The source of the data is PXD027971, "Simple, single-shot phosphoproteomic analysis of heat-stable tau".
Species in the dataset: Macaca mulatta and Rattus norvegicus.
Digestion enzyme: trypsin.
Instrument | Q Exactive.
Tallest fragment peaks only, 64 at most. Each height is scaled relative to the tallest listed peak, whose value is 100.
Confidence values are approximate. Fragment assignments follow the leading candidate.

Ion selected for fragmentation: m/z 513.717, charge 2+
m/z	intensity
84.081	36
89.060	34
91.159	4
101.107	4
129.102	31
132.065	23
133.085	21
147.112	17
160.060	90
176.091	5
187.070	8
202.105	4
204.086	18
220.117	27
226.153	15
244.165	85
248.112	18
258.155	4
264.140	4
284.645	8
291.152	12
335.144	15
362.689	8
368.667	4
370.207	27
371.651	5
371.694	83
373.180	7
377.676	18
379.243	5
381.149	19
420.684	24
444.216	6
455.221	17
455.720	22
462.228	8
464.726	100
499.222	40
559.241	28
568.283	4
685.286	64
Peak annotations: prec-H3PO4²⁺ (464.726), y2 (244.165), y7-H3PO4²⁺ (371.694), b7-H3PO4 (685.286), immonium K-NH3 (84.081), y1-H2O (129.102), b5 (559.241), y4-H3PO4 (370.207), y7²⁺ (420.684), y1 (147.112), y2-H2O (226.153), b2 (187.070), int(DTR) (373.180), b4 (444.216), int(TR) (258.155), immonium K (101.107)
What it could be:
* ADTRDGS(ph)PK	very high, 99%
Elemental formula: C37H64N13O19P; Explained intensity: 56%; Bond coverage: 5 of 8; From protein: CDC42 effector protein (Rho GTPase binding) 4 (Predicted), isoform CRA_a (Cdc42ep4, A0A8I5Y758); Residues: 145-153; Taxon: Rattus norvegicus; Measured neutral mass: 1025.419 Da; Order not fixed by the main ion series: A1-D2, T3-R4, G6-S7